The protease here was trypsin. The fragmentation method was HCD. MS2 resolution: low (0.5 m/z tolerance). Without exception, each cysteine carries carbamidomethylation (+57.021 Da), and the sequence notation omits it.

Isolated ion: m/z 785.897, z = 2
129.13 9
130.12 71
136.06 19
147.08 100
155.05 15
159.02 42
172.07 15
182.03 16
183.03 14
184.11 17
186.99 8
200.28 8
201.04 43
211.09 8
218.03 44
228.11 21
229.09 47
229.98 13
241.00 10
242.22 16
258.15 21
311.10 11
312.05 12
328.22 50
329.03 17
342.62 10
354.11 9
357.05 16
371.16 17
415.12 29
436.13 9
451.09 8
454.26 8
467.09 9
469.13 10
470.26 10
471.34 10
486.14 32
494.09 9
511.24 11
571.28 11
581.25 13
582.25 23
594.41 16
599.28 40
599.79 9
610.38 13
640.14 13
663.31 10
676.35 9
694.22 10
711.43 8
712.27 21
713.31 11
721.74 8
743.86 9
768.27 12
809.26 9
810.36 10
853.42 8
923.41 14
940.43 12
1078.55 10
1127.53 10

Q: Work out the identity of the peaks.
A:
m/z 129.13: y1-H2O
m/z 147.08: y1
m/z 159.02: immonium W
m/z 201.04: a2
m/z 211.09: b2-H2O
m/z 218.03: y2
m/z 229.09: b2
m/z 328.22: y3-H2O
m/z 470.26: b4
m/z 571.28: a5
m/z 581.25: b5-H2O
m/z 582.25: b5-NH3
m/z 599.28: b5
m/z 712.27: b6
m/z 713.31: b6 13C
m/z 923.41: b8-NH3
m/z 940.43: b8

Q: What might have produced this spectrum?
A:
  IDLQEINNWVQAQ	90%
  LDLQEINNWVQAQ	10%
The I/L forms fit the peaks equally well.

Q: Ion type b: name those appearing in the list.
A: b2, b4, b5, b6 and b8.

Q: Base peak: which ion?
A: The m/z 147.08 peak is y1, meaning the last residue (Q), charge 1+.

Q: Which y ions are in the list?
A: y1 and y2.

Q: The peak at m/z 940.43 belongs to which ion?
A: The peak at m/z 940.43 is b8: the first 8 residues (IDLQEINN), charge 1+.